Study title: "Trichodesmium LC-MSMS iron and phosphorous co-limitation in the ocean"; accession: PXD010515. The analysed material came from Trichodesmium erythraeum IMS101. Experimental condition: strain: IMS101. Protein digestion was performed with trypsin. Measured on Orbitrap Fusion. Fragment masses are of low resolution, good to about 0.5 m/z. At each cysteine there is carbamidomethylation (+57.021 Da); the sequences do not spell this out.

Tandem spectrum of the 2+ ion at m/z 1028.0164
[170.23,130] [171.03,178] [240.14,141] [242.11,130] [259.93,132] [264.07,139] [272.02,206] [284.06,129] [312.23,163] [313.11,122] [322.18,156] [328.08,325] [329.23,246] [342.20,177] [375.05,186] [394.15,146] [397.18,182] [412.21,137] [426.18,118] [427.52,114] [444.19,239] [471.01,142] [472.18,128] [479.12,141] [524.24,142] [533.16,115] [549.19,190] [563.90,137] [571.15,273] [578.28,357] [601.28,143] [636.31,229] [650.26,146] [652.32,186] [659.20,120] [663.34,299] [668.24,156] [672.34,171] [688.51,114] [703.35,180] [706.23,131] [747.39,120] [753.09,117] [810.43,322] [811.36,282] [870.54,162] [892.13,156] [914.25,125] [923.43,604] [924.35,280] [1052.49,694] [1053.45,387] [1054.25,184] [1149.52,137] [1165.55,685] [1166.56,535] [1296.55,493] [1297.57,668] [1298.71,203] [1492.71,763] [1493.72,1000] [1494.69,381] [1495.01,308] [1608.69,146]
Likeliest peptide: TSTSADPVMLEIFNNLFR, confident
Formula: C91H143N23O29S
Monoisotopic mass: 2054.0143 Da
Mass error: +1.9 ppm
Intensity explained: 37%
Cleavages seen: 9 of 17
From protein: 5-oxoprolinase (ATP-hydrolyzing) (Tery_1019, Q117C9)
Protein's organism: Trichodesmium erythraeum
Ion assignments:
[170.23,130][unassigned] [171.03,178][b2-H2O] [240.14,141][unassigned] [242.11,130][unassigned] [259.93,132][unassigned] [264.07,139][unassigned] [272.02,206][b3-H2O] [284.06,129][unassigned] [312.23,163][unassigned] [313.11,122][unassigned] [322.18,156][y2] [328.08,325][unassigned] [329.23,246][unassigned] [342.20,177][unassigned] [375.05,186][unassigned] [394.15,146][unassigned] [397.18,182][unassigned] [412.21,137][unassigned] [426.18,118][unassigned] [427.52,114][unassigned] [444.19,239][unassigned] [471.01,142][unassigned] [472.18,128][unassigned] [479.12,141][unassigned] [524.24,142][unassigned] [533.16,115][unassigned] [549.19,190][y4] [563.90,137][unassigned] [571.15,273][unassigned] [578.28,357][unassigned] [601.28,143][unassigned] [636.31,229][unassigned] [650.26,146][unassigned] [652.32,186][unassigned] [659.20,120][unassigned] [663.34,299][y5] [668.24,156][unassigned] [672.34,171][unassigned] [688.51,114][unassigned] [703.35,180][unassigned] [706.23,131][unassigned] [747.39,120][unassigned] [753.09,117][unassigned] [810.43,322][y6] [811.36,282][unassigned] [870.54,162][unassigned] [892.13,156][unassigned] [914.25,125][unassigned] [923.43,604][y7] [924.35,280][y7 M+1] [1052.49,694][y8] [1053.45,387][y8 M+1] [1054.25,184][unassigned] [1149.52,137][unassigned] [1165.55,685][y9] [1166.56,535][y9 M+1] [1296.55,493][y10] [1297.57,668][unassigned] [1298.71,203][unassigned] [1492.71,763][y12] [1493.72,1000][unassigned] [1494.69,381][unassigned] [1495.01,308][unassigned] [1608.69,146][unassigned]